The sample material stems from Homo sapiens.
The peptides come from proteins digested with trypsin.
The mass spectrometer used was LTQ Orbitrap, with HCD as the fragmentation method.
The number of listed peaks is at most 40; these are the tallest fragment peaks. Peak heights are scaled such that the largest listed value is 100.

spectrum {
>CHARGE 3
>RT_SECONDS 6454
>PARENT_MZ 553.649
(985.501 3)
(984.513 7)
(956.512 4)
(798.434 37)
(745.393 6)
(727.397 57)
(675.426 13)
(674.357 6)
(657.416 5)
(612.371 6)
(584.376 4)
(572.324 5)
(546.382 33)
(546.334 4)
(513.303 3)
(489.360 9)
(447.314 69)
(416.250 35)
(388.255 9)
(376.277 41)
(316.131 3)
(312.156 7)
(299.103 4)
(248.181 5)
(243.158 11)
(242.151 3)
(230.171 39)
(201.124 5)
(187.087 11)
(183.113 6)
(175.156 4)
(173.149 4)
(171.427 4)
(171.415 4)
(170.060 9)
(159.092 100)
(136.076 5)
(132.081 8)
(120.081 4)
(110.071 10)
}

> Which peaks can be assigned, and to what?
376.277	y(1) +K[TMT6plex]
447.314	y(2) +A
546.382	y(3) +V
675.426	y(4) +E
416.250	b(1) +[TMT6plex]-W
513.303	b(2) +P
612.371	b(3) +V
727.397	b(4) +D
798.434	b(5) +A
984.513	b(6) +W
657.416	y(4)-H2O
388.255	a(1)
584.376	a(3)
312.156	internal PVD
316.131	internal WE
159.092	immonium W
230.171	whole tag

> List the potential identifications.
[TMT6plex]-WPVDAWEVAK[TMT6plex] - very strong